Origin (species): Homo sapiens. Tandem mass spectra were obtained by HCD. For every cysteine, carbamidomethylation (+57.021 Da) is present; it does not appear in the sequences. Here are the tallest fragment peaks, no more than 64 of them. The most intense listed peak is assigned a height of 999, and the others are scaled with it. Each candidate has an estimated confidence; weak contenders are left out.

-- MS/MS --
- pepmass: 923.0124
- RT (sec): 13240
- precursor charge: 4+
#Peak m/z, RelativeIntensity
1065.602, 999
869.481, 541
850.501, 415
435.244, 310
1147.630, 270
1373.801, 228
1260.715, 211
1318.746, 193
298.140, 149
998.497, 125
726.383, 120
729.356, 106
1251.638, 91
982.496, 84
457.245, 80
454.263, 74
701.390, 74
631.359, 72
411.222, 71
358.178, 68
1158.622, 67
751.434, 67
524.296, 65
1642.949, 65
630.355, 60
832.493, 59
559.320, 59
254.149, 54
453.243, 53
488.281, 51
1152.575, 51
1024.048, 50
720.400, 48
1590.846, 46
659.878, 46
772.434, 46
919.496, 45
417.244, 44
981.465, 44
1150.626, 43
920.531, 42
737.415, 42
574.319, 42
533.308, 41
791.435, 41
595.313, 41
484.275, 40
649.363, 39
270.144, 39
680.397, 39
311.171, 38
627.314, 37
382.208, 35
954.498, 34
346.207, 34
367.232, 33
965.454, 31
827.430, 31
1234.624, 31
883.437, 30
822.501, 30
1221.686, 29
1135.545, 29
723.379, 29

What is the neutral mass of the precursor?
3688.020 Da, calculated as (m/z − 1.00728) × 4.

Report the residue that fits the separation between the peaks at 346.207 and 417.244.
Delta = 71.037; match: alanine (A) (residue mass 71.037).

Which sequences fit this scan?
* LGPVSPSLVPAEILPTAPM[+15.9949]LVTGNPGVPVPAAAAAAAQK: 0.99

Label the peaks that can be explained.
internal GPV (254.149) | internal PTA (270.144) | internal PAE (298.140) | internal PAAA (311.171) | y3 (346.207) | internal PM[+15.9949]L (358.178) | b4 (367.232) | internal PAAAA (382.208) | internal PAEI (411.222) | y4 (417.244) | y10^2 (435.244) | internal PAAAAA (453.243) | b5 (454.263) | internal PM[+15.9949]LV (457.245) | y5 (488.281) | y12^2 (533.308) | y6 (559.320) | y13-17^2 (574.319) | internal PTAPM[+15.9949]L (627.314) | y7 (630.355) | y15^2 (659.878) | y8 (701.390) | b8 (751.434) | y9 (772.434) | a9 (822.501) | b9-18 (832.493) | b9 (850.501) | y10 (869.481) | y22^2 (1024.048) | y12 (1065.602) | b12 (1147.630) | y25^2 (1158.622) | y14 (1221.686) | b13 (1260.715) | y15 (1318.746) | b14 (1373.801) | y18 (1590.846) | b17 (1642.949)

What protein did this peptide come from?
Muscleblind-like protein 1 (MBNL1, Q9NR56), residues 137 to 175.

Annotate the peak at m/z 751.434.
That peak, m/z 751.434, is b8: the first 8 residues (LGPVSPSL), charge 1+.

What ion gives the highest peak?
m/z 1065.602 is due to y12, that is, the last 12 residues (PVPAAAAAAAQK), charge 1+.